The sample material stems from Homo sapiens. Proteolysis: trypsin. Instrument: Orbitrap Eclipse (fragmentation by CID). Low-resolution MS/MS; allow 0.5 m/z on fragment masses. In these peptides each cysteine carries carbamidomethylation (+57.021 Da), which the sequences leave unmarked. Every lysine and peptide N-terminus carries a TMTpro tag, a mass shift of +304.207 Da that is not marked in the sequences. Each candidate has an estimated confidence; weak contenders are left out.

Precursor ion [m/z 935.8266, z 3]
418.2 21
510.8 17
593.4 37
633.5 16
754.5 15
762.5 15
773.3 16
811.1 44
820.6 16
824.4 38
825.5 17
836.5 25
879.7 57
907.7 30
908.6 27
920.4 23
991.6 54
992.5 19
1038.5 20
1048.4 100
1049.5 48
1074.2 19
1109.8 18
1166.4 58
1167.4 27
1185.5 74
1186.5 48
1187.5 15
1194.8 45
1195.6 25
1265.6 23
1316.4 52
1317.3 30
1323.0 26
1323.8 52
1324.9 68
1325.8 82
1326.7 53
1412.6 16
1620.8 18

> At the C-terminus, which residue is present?
R (arginine).

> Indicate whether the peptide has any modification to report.
No modification to report.

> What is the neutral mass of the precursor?
2804.458 Da; that is (m/z − 1.00728) times 3.

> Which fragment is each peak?
y(8)+ 773.3
y(9)+ 920.4
y(11)+ 1048.4
y(12)+ 1185.5
y(12)++ 593.4
y(14)+ 1412.6
y(16)++ 820.6
b(5)+ 824.4
b(7)+ 1038.5
b(9)+ 1265.6
b(9)++ 633.5
b(11)++ 754.5
b(12)+ 1620.8
b(12)++ 811.1
b(13)++ 879.7
b(17)++ 1074.2
b(18)++ 1109.8
b(19)++ 1166.4
b(23)++ 1316.4
b(1)+ or y(4)+ 418.2
y(19)++ or y(10)+ 991.6
b(20)++ or y(23)++ 1194.8
b(5)+ M+1 825.5
y(11)+ M+1 1049.5
y(12)+ M+1 1186.5

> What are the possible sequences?
* LSFGDTLQVQNIHGAFNALGGADR (0.99)

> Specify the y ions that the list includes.
y8, y9, y11, y12, y14 and y16.

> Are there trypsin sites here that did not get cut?
The peptide contains none.

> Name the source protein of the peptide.
Endoplasmic reticulum-Golgi intermediate compartment protein 1 (ERGIC1, Q969X5), residues 153 to 176.